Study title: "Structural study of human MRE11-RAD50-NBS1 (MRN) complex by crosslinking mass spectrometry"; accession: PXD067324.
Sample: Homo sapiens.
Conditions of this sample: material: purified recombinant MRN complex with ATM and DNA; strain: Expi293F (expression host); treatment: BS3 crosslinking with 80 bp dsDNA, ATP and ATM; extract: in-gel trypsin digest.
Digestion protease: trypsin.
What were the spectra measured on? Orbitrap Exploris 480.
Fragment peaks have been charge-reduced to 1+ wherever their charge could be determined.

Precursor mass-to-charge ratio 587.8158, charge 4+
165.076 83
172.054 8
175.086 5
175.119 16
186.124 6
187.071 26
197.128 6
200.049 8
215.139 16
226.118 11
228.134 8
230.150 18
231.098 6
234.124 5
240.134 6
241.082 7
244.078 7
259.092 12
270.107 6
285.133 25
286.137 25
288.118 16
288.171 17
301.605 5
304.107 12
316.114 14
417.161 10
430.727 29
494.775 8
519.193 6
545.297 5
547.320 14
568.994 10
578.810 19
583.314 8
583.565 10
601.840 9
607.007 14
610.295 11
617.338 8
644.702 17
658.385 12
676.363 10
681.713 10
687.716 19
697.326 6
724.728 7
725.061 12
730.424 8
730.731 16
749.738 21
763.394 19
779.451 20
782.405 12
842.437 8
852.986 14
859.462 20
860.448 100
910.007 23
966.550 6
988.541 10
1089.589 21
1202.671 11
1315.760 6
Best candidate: TGEEINFGK[Carbamidomethyl]LITKPSEGTTLR, probability 0.75
Marked peaks: 175.119 -> y1+ | 186.124 -> y3-H2O++ | 187.071 -> internal-GE | 197.128 -> internal-IT-H2O | 215.139 -> internal-IT | 228.134 -> internal-IN | 230.150 -> internal-TK | 231.098 -> internal-EE-CO | 241.082 -> internal-EE-H2O | 259.092 -> internal-EE | 270.107 -> b3-H2O+ | 288.118 -> b3+ | 316.114 -> internal-GEE | 417.161 -> b4+ | 430.727 -> y8++ | 494.775 -> y9++ | 545.297 -> y10++ | 547.320 -> y5+ | 568.994 -> y15+++ | 583.314 -> parent-H2O++++ | 583.565 -> parent-NH3++++ | 601.840 -> y11++ | 607.007 -> y16+++ | 644.702 -> y17+++ | 658.385 -> y12++ | 676.363 -> y6+ | 687.716 -> y18+++ | 730.731 -> y19+++ | 749.738 -> y20+++ | 763.394 -> y7+ | 779.451 -> y14++ | 842.437 -> y8-H2O+ | 852.986 -> y15++ | 860.448 -> y8+ | 910.007 -> y16++ | 966.550 -> y17++ | 988.541 -> y9+ | 1089.589 -> y10+ | 1202.671 -> y11+ | 1315.760 -> y12+